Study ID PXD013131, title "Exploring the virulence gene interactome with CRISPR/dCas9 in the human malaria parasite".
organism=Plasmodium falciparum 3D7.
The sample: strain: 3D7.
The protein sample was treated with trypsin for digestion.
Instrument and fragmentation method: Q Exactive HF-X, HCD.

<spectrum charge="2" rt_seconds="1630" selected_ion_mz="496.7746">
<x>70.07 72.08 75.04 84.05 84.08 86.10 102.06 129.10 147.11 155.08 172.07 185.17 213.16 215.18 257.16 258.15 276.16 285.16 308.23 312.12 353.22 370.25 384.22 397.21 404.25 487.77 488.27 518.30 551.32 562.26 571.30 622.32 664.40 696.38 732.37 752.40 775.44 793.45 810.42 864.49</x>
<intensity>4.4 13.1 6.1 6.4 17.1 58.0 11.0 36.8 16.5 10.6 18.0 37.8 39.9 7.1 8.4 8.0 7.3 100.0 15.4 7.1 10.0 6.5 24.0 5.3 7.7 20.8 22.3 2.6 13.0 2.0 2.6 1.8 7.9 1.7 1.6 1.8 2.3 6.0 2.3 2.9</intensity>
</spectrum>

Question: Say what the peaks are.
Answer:
147.11 → y(1)
276.16 → y(2)
404.25 → y(3)
551.32 → y(4)
664.40 → y(5)
793.45 → y(6)
864.49 → y(7)
129.10 → y(1)-H2O
258.15 → y(2)-H2O
775.44 → y(6)-H2O
312.12 → b(3)-NH3
571.30 → b(5)-H2O
487.77 → prec-H2O++
488.27 → prec-NH3++
518.30 → int ELFK
84.05 → imm(E-H2O)
84.08 → imm(K-NH3)
86.10 → imm(L/I)
102.06 → imm(E)

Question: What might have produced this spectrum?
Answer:
1. QAELFKEK (99%)

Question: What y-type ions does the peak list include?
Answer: y1, y2, y3, y4, y5, y6 and y7.

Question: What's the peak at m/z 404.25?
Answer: mz=404.25; ion=y(3); description=the last 3 residues (KEK), charge 1+